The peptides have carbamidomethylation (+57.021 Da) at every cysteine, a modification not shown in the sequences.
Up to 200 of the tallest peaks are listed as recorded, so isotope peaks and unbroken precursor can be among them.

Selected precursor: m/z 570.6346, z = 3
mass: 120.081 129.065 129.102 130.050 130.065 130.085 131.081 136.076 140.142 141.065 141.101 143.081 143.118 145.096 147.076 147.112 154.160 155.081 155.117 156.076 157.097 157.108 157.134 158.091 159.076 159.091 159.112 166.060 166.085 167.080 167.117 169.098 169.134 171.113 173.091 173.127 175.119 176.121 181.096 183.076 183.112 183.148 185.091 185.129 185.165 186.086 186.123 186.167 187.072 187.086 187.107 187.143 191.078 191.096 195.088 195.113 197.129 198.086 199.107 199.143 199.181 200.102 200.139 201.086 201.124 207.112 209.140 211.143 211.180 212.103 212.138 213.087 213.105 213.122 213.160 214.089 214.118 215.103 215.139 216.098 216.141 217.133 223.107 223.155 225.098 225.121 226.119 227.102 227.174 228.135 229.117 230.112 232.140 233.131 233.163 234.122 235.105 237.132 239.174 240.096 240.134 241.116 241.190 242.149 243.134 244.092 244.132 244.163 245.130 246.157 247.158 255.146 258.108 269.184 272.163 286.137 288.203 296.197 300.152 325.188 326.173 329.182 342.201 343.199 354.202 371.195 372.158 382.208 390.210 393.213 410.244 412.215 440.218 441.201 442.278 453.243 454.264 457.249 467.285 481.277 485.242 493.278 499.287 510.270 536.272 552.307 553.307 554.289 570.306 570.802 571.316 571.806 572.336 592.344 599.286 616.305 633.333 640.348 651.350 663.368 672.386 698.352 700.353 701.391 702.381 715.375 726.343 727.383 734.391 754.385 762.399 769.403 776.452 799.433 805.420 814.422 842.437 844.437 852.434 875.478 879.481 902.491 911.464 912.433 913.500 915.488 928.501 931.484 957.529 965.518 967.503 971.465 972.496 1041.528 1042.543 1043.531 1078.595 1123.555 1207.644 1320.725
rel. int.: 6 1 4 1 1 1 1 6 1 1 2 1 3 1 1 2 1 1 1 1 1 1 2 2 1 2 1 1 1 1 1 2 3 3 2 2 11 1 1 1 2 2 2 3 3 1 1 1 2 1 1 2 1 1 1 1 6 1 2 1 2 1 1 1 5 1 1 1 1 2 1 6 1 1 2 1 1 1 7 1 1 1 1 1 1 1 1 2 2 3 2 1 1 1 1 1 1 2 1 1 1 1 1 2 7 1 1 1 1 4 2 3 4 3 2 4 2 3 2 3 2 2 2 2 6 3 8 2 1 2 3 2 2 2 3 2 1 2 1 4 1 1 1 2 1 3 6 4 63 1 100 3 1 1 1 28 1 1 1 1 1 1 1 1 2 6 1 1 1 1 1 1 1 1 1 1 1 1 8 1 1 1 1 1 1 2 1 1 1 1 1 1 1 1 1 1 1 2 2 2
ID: ELM(+15.99)IELLHVPETNR
ID confidence: firm, 99%
Mods: oxidation on M3 | Calculated monoisotopic mass: 1708.8818 Da | Bond coverage: 10 of 13 | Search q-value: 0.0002 | Observed mass: 1708.882 Da | Order not fixed by the main ion series: E1-L2, P10-E11, T12-N13
Explained peaks:
ion	m/z
y1-H2O+	157.108
y1-NH3+	158.091
y1+	175.119
y1+ iso1	176.121
a2+	215.139
a2+ iso1	216.141
b2-H2O+	225.121
b2+	243.134
b3-CH4SO+	326.173
b3-H2O+	372.158
y3+	390.210
b4-H2O+	485.242
int(ELLH)	493.278
y5+	616.305
y6-NH3+	698.352
y6+	715.375
y12++	734.391
y7+	852.434
y8+	965.518
y9+	1078.595
y10+	1207.644
y11+	1320.725

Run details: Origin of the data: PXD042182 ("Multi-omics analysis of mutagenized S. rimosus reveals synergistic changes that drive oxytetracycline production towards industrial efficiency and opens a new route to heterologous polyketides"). Derived from Streptomyces rimosus subsp. rimosus. The sample: material: cells. The proteins were cleaved with trypsin. Source instrument: Q Exactive HF. The peak lists were processed by MaxQuant, which moves fragments of known charge to their 1+ m/z.